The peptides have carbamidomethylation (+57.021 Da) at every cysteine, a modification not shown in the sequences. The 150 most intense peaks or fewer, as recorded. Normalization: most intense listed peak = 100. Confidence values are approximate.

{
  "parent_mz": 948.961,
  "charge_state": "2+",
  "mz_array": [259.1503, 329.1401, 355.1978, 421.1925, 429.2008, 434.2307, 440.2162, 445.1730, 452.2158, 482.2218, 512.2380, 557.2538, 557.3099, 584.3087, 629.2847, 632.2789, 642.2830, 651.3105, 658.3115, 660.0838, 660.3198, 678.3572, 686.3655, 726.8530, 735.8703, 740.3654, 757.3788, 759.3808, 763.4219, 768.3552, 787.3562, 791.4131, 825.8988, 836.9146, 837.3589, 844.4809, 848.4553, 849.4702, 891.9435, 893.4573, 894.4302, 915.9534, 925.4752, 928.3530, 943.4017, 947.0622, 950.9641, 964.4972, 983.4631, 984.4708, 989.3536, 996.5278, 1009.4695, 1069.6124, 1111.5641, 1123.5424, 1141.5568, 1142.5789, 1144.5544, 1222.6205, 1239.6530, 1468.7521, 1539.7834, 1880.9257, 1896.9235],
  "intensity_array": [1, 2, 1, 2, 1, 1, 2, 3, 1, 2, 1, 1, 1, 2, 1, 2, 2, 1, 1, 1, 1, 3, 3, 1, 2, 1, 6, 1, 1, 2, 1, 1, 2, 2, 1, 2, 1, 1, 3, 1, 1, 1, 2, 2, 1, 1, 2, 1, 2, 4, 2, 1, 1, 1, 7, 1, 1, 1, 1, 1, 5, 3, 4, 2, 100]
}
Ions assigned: 434.23 (y4) | 660.32 (y6 +PE) | 757.38 (y7 +P) | 983.46 (y9 +PE) | 1111.56 (y10 +K) | 1239.65 (y11 +Q) | 1468.75 (y13 +QT) | 1539.78 (y14 +A) | 429.20 (b4) | 557.25 (b5 +Q) | 658.31 (b6 +T) | 740.37 (y7-NH3) | 1222.62 (y11-NH3) | 825.90 (y15-H2O++) | 768.36 (b7-H2O) | 1123.54 (b10-NH3) | 1896.92 (precursor)
Sequences that fit:
  DIEAQTQKPEPPESAEK (0.90)
Intensity explained: 65%; Backbone bonds with an ion: 9 of 16; Organism: Homo sapiens; Observed mass: 1895.907 Da; Order taken from the database: D1-E3, P9-E10, P12-E13, S14-K17

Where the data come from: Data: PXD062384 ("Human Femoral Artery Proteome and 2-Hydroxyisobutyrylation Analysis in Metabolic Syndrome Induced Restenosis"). The analysed material came from Homo sapiens. The digest was prepared with trypsin. Instrument: timsTOF Pro. Charge deconvolution was applied to those fragments whose charge was readable.